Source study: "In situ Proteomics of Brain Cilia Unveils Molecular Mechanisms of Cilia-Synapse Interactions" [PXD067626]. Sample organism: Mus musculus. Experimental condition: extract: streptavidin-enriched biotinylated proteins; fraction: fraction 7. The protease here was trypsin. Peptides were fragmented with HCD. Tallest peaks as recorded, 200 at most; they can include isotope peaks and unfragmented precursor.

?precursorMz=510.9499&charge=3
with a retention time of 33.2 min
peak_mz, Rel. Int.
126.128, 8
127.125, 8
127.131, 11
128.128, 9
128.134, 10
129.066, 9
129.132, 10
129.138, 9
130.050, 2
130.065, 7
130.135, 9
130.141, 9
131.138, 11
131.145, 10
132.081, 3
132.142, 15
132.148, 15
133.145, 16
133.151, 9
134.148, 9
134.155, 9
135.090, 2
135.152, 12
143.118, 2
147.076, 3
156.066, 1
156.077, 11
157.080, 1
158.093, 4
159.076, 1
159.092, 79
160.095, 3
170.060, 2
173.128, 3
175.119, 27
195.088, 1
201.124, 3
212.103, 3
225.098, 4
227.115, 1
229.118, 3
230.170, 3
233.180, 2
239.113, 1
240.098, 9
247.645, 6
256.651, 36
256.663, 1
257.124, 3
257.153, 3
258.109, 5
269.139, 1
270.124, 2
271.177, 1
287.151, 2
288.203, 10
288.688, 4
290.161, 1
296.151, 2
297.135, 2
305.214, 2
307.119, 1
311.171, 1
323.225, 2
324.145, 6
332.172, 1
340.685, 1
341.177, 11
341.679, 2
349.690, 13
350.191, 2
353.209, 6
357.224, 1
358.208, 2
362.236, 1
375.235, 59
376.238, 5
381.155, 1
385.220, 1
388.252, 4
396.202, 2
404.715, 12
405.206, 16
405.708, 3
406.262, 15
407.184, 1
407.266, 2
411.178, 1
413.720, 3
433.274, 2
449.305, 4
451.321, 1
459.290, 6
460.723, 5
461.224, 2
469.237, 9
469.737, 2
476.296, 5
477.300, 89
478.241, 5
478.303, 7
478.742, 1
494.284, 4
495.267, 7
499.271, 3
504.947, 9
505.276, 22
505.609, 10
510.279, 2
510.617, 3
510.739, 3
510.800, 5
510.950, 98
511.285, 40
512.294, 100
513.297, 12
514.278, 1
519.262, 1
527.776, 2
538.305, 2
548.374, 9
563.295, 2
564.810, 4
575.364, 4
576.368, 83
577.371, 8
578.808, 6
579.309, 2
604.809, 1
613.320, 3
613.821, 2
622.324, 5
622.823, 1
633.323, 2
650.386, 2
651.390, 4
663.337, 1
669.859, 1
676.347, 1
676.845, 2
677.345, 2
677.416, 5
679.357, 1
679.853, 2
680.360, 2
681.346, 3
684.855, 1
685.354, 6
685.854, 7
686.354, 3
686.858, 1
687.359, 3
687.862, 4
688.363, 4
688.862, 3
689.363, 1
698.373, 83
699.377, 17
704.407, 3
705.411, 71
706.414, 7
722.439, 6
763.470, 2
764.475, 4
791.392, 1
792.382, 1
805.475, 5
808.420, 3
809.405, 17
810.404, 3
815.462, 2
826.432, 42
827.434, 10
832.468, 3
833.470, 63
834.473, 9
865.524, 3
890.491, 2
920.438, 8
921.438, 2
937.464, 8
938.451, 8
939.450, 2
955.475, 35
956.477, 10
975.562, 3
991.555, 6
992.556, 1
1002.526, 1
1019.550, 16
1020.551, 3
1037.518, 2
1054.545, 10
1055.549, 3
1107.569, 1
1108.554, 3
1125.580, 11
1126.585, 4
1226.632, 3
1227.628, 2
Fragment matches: reporter ion (126.128) | reporter ion (127.125) | reporter ion (127.131) | reporter ion (128.128) | reporter ion (128.134) | reporter ion (129.132) | reporter ion (129.138) | reporter ion (130.135) | reporter ion (130.141) | reporter ion (131.138) | reporter ion (131.145) | reporter ion (132.142) | reporter ion (132.148) | reporter ion (133.145) | reporter ion (133.151) | reporter ion (134.148) | reporter ion (134.155) | reporter ion (135.152) | y(1)-NH3 (158.093) | W immonium (159.092) | W immonium 13C (160.095) | SL-CO internal (173.128) | y(1) (175.119) | SL internal (201.124) | HS internal (225.098) | VE internal (229.118) | EQ-H2O internal (240.098) | y(4)-H2O^2 (247.645) | y(4)^2 (256.651) | y(4)^2 13C (257.153) | EQ internal (258.109) | y(2)-NH3 (271.177) | y(2) (288.203) | WH-CO internal (296.151) | intact tag (305.214) | WH internal (324.145) | y(5)-H2O^2 (340.685) | y(5)-NH3^2 (341.177) | y(5)-NH3^2 13C (341.679) | y(5)^2 (349.690) | y(5)^2 13C (350.191) | y(3)-H2O (357.224) | y(3)-NH3 (358.208) | y(3) (375.235) | y(3) 13C (376.238) | y(6)-H2O^2 (404.715) | y(6)-NH3^2 (405.206) | y(6)-NH3^2 13C (405.708) | b(1) (406.262) | b(1) 13C (407.266) | WHS internal (411.178) | y(6)^2 (413.720) | a(2) (449.305) | b(2)-H2O (459.290) | y(7)-H2O^2 (469.237) | y(7)-H2O^2 13C (469.737) | b(2) (477.300) | y(7)^2 (478.241) | b(2) 13C (478.303) | y(7)^2 13C (478.742) | y(4)-H2O (494.284) | y(4)-NH3 (495.267) | p-H2O^3 (504.947) | p-NH3^3 (505.276) | p-NH3^3 13C (505.609) | p^3 (510.950) | p^3 13C (511.285) | y(8)-NH3^2 (519.262) | y(8)^2 (527.776) | a(3) (548.374) | y(9)^2 (563.295) | b(3) (576.368) | b(3) 13C (577.371) | b(7)^2 (578.808) | b(7)^2 13C (579.309) | b(8)-H2O^2 (613.320) | b(8)-H2O^2 13C (613.821) | b(8)^2 (622.324) | b(8)^2 13C (622.823) | b(9)-H2O^2 (669.859) | a(4) (677.416) | y(5)-H2O (680.360) | y(5)-NH3 (681.346) | y(5) (698.373) | y(5) 13C (699.377) | b(4) (705.411) | b(4) 13C (706.414) | a(5) (805.475) | y(6)-H2O (808.420) | y(6)-NH3 (809.405) | y(6)-NH3 13C (810.404) | b(5)-H2O (815.462) | y(6) (826.432) | y(6) 13C (827.434) | b(5) (833.470) | b(5) 13C (834.473) | y(7)-H2O (937.464) | y(7)-NH3 (938.451) | y(7)-NH3 13C (939.450) | y(7) (955.475) | y(7) 13C (956.477) | a(6) (991.555) | a(6) 13C (992.556) | b(6)-NH3 (1002.526) | b(6) (1019.550) | b(6) 13C (1020.551) | y(8)-NH3 (1037.518) | y(8) (1054.545) | y(8) 13C (1055.549) | y(9)-H2O (1107.569) | y(9)-NH3 (1108.554) | y(9) (1125.580) | y(9) 13C (1126.585)
Leading candidate: (+304.21)-TAVEQWHSLR
Certainty: almost certain, 99%
Modified residues: a TMTpro tag on the N-terminus | Theoretical neutral mass: 1529.8275 Da | Share of listed intensity explained: 81% | Protein's organism: Mus musculus | Measured neutral mass: 1529.828 Da